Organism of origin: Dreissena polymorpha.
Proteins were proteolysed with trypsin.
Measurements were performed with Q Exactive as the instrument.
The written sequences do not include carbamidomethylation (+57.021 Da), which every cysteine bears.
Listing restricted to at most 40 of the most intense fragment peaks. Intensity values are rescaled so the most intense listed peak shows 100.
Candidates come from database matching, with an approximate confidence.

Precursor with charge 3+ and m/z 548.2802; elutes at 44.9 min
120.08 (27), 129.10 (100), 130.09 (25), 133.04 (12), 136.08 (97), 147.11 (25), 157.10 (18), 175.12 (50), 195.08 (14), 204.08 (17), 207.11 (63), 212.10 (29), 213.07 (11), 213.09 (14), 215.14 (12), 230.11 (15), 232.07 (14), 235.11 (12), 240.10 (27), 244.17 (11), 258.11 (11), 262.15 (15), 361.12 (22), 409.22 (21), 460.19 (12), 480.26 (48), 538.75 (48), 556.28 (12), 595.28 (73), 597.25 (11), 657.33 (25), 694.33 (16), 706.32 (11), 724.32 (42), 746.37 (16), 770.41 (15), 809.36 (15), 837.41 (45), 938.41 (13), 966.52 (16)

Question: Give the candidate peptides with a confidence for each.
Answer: CAEVATQLLTSANHK
Reliability: 0.99

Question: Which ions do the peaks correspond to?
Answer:
| m/z | ion |
|---|---|
| 129.10 | y1-H2O |
| 147.11 | y1 |
| 657.33 | y6 |
| 130.09 | y1-NH3 |
| 361.12 | b3 |
| 204.08 | a2 |
| 770.41 | y7 |
| 232.07 | b2 |
| 556.28 | y5 |
| 133.04 | a1 |
| 460.19 | b4 |

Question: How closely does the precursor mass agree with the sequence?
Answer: Calculated m/z 548.2788 implies an error of +2.6 ppm.

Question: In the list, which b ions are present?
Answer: b2, b3 and b4.

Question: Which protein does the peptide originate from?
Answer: Dynamin N-terminal domain-containing protein (DPMN_169964, A0A9D4DVC2), residues 544 to 558.